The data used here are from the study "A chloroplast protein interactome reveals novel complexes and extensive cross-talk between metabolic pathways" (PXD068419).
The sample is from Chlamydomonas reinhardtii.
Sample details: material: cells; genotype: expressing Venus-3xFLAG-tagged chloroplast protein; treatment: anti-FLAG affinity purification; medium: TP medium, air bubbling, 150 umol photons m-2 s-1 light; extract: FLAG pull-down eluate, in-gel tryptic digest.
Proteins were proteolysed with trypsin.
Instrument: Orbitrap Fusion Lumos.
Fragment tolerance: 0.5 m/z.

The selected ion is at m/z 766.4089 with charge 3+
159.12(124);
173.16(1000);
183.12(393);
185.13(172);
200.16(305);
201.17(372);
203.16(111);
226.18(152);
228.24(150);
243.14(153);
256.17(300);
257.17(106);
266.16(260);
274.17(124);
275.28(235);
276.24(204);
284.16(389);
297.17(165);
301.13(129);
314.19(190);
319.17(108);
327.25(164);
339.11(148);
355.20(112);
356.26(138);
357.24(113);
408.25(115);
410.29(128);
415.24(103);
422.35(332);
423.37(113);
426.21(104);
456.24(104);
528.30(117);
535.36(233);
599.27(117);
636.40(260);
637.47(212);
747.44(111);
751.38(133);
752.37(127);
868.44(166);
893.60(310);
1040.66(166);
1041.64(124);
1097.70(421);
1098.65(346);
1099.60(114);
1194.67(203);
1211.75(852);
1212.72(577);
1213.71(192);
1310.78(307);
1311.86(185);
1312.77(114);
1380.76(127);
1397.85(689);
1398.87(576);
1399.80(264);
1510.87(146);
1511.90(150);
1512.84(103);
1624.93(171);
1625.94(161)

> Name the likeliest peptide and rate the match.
{"VTTATAQNLSVNGFEQTLFKK": 0.99}

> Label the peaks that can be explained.
a2	173.16
b2-H2O	183.12
b2	201.17
a3	274.17
y2	275.28
b3-H2O	284.16
b4-H2O	355.20
y3	422.35
y3 M+1	423.37
b5-H2O	456.24
y4	535.36
y5	636.40
y7	893.60
y8	1040.66
y8 M+1	1041.64
y9	1097.70
y9 M+1	1098.65
y10-NH3	1194.67
y10	1211.75
y10 M+1	1212.72
y11	1310.78
y11 M+1	1311.86
y12-NH3	1380.76
y12	1397.85
y12 M+1	1398.87
y13	1510.87
y13 M+1	1511.90
y14	1624.93
y14 M+1	1625.94